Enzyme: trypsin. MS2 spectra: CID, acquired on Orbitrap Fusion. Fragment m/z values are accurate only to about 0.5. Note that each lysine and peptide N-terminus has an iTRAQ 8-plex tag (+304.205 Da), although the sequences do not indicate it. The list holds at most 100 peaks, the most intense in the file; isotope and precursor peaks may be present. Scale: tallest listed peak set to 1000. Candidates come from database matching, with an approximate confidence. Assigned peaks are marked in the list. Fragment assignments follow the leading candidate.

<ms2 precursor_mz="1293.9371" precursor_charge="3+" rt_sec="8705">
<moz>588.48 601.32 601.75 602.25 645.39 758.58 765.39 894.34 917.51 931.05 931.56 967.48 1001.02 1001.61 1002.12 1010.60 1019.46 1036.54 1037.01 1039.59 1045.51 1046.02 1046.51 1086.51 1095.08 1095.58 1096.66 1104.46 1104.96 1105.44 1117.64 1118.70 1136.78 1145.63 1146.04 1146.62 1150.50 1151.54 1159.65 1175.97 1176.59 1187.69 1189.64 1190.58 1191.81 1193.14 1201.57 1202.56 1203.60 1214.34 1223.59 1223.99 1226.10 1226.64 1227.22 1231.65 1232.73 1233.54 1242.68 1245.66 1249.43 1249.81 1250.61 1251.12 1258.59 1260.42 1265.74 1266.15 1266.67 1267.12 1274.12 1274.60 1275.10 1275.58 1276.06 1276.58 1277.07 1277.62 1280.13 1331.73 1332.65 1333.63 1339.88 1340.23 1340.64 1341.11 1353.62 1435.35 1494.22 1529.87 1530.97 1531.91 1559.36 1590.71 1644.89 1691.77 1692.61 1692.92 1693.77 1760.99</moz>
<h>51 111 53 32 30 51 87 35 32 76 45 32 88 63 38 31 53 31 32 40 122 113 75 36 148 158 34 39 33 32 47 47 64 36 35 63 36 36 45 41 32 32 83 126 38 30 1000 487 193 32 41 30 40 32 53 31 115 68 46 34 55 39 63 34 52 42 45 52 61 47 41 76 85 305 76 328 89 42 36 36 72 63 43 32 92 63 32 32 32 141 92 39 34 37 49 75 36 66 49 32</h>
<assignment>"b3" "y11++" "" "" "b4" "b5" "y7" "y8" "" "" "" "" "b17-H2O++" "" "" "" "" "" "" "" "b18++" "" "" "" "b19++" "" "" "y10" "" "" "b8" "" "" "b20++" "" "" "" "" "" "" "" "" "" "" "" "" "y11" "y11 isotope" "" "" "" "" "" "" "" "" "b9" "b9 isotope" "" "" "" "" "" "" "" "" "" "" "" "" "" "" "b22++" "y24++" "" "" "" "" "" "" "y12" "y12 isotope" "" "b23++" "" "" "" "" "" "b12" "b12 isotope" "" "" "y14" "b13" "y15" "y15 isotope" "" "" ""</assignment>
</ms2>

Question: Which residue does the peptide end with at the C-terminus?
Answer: R, arginine.

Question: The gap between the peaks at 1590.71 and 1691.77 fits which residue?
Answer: The interval measures 101.06 and matches threonine (T), residue mass 101.05.

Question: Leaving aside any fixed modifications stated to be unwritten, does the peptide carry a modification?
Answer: Negative.

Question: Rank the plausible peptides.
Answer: LGLGIDEDDPTVDDTSAAVTEEMPPLEGDDDTSR
Assignment confidence: 99%

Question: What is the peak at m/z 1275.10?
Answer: m/z: 1275.10 | Ion: b22++ | Description: the first 22 residues (LGLGIDEDDPTVDDTSAAVTEE), charge 2+